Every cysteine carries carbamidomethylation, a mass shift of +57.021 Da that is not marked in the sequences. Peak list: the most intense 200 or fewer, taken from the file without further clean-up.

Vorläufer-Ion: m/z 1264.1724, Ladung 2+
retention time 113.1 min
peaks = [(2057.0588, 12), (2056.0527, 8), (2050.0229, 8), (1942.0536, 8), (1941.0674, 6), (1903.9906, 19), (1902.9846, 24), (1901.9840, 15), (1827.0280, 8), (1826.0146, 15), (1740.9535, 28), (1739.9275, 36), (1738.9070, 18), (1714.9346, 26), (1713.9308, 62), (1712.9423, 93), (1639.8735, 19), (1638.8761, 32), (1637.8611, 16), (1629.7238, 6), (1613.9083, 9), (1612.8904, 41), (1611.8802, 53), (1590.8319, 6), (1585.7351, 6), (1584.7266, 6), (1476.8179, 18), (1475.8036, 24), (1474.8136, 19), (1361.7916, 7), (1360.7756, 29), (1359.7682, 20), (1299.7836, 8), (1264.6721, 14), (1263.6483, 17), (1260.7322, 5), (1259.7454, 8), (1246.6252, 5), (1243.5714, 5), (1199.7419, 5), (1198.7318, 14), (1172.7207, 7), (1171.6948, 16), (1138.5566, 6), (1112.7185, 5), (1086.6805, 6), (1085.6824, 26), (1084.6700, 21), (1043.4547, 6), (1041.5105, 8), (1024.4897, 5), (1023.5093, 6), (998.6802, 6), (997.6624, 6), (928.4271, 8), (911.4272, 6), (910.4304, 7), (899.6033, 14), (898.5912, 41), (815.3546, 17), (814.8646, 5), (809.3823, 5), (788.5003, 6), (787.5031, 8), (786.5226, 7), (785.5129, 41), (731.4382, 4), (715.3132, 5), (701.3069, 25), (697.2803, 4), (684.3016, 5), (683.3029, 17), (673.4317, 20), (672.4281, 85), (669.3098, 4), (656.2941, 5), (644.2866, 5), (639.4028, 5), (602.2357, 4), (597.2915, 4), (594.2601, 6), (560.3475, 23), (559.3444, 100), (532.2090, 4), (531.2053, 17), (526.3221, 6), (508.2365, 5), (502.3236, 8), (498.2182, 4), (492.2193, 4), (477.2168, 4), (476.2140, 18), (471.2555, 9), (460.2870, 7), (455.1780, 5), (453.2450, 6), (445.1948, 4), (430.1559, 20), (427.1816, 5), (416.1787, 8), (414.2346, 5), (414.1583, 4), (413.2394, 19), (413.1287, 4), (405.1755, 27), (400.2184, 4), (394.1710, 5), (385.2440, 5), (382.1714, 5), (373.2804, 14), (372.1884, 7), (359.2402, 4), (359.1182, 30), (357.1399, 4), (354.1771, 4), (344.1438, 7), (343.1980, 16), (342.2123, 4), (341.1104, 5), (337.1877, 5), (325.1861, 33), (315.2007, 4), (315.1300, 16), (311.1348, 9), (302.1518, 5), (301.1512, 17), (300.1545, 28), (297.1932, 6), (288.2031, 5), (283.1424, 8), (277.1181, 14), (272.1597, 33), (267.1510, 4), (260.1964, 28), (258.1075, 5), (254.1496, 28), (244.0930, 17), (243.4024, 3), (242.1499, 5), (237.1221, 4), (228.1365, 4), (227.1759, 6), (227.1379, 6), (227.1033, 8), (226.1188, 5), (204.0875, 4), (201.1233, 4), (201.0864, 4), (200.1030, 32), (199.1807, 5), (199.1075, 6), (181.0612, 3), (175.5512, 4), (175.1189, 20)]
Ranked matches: unidentified

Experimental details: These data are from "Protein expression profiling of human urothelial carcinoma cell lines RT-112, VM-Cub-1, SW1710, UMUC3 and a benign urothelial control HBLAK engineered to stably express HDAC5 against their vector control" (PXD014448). The sample is from Homo sapiens. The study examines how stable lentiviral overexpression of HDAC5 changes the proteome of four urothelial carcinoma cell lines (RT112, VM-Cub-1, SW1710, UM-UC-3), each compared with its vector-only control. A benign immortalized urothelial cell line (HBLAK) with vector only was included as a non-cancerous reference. Sample conditions: strain: UM-UC-3; material: cultured cells; genotype: empty vector control; health: urothelial carcinoma; medium: DMEM GlutaMAX with 10% fetal calf serum. Digest: trypsin. How were the spectra acquired? On Q Exactive, using HCD.